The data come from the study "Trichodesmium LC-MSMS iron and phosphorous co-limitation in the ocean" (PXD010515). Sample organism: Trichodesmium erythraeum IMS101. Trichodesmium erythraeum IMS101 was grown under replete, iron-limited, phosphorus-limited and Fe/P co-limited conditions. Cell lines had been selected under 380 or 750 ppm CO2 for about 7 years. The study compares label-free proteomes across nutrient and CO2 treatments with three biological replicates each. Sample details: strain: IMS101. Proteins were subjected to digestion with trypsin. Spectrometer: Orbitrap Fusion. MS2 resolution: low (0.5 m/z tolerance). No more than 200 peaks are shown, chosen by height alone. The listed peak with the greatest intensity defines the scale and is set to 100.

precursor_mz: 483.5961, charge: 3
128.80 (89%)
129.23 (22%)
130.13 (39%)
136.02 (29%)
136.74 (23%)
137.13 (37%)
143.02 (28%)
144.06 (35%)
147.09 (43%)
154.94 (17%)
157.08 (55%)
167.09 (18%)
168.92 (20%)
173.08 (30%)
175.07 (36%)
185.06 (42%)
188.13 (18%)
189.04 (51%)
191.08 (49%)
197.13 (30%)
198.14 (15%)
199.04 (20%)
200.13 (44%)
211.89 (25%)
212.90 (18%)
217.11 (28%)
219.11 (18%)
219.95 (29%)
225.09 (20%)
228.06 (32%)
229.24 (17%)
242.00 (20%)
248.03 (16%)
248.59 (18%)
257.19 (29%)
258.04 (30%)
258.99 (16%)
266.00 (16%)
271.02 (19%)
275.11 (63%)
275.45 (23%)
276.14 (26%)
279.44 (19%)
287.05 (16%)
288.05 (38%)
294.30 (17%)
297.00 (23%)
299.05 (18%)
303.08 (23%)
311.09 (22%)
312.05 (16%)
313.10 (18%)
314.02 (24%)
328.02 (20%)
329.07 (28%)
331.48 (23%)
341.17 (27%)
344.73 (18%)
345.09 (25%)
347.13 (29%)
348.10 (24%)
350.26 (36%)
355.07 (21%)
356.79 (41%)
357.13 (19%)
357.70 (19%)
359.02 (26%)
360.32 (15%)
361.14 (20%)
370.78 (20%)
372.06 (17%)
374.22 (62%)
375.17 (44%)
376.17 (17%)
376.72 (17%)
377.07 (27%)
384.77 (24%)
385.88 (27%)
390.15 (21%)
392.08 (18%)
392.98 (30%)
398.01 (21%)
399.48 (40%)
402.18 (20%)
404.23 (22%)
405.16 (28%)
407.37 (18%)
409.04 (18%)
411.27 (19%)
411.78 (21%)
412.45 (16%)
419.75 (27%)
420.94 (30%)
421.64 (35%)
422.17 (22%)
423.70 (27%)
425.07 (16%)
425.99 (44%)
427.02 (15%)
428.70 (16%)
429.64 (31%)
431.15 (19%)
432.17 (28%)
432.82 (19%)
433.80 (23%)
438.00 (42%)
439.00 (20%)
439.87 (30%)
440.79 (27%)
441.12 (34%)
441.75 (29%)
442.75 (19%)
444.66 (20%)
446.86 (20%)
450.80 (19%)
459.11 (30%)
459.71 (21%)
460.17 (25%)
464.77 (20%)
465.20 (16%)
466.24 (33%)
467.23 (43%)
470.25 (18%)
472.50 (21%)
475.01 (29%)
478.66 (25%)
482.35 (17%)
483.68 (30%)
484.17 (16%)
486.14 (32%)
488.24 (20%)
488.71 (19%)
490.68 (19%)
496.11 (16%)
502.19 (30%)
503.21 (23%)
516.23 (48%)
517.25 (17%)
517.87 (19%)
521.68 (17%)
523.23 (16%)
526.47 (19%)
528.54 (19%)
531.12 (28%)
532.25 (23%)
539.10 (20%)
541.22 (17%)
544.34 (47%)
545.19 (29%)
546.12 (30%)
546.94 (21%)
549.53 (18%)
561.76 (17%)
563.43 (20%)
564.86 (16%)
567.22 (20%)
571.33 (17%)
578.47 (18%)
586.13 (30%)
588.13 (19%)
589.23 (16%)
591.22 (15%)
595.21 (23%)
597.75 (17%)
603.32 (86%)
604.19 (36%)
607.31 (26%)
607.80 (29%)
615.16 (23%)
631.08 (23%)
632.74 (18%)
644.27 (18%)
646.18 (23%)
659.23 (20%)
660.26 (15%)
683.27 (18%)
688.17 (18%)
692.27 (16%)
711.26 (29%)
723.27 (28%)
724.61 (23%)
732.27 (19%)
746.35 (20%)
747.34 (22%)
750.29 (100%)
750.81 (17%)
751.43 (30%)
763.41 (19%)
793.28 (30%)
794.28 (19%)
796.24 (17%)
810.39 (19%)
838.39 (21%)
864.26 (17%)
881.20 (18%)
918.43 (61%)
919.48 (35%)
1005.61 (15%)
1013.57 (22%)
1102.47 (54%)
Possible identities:
* FAQALGDSDGIVKK, 99%
Theoretical neutral mass: 1447.7671 Da | Precursor error: -0.4 ppm | Backbone bonds with an ion: 10 of 13 | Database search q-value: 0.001 | Species: Trichodesmium erythraeum | Order taken from the database: F1-A2, S8-D9, G10-I11
Annotation:
ion	m/z
y2	275.11
y3	374.22
y9	918.43
y11	1102.47
a2	191.08
y10²⁺	516.23
y5	544.34
y1	147.09
y8³⁺	288.05
y9+i	919.48
b3	347.13
b3-H2O	329.07
y9²⁺	459.71
y7	746.35
y8²⁺	431.15
b2	219.11